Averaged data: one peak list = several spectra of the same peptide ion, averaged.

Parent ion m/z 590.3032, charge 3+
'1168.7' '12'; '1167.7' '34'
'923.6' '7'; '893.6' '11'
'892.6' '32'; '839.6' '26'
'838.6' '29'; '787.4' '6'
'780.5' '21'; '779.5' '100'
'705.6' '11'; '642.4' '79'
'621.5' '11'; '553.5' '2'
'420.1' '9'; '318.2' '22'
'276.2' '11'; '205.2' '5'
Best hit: DLLPYGFAIHHAGMAR
Chance of being right: 0.90
Elemental formula: C81H121N23O20S
Matched peaks: y7 = 779.5 | y6 = 642.4 | y11 = 1167.7 | y8 = 892.6 | y7 isotope = 780.5 | y11 isotope = 1168.7 | y8 isotope = 893.6

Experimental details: The analysed material came from Zea mays. For these spectra the fragmentation method was HCD. Fragment tolerance: 0.5 m/z.